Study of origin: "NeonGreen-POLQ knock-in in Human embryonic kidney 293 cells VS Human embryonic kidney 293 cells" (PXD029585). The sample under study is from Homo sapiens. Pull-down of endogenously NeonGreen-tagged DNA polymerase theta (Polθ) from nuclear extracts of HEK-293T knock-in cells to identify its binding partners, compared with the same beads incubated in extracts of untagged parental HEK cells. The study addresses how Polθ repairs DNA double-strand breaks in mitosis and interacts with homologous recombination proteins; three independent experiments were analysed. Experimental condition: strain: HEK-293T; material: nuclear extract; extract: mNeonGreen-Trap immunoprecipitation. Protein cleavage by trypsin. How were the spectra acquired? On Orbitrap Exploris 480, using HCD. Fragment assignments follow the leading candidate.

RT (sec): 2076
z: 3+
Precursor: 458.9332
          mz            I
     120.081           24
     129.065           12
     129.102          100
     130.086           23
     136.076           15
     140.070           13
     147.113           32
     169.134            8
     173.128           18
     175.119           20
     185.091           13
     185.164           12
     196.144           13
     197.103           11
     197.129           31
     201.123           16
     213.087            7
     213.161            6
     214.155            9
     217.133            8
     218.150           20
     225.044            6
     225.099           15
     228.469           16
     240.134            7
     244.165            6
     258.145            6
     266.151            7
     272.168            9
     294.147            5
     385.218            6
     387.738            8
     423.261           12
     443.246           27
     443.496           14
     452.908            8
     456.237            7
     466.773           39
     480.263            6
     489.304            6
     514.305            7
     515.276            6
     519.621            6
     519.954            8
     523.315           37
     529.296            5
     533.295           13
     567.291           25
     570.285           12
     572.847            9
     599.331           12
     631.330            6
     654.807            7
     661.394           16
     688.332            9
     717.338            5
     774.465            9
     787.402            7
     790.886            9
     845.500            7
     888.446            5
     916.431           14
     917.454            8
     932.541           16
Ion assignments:
| m/z | ion |
|---|---|
| 147.113 | y1 +K |
| 533.295 | y4 +EKE |
| 661.394 | y5 +K |
| 774.465 | y6 +L |
| 387.738 | y6²⁺ |
| 845.500 | y7 +A |
| 423.261 | y7²⁺ |
| 932.541 | y8 +S |
| 466.773 | y8²⁺ |
| 523.315 | y9²⁺ +L |
| 572.847 | y10²⁺ +V |
| 443.246 | b4 |
| 129.102 | y1-H2O |
| 130.086 | y1-NH3 |
| 258.145 | y2-H2O |
| 515.276 | y4-H2O |
| 514.305 | y9-H2O²⁺ |
| 213.087 | b2-H2O |
Likeliest peptide: ETVLSALKEKEK
Estimated probability: 99%
Also possible: n/a
Precursor mass error: +0.9 ppm; Intensity explained: 42%; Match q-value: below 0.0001; Protein's organism: Homo sapiens; Measured neutral mass: 1373.778 Da; Order not shown by the fragments: E1-T2, E9-E11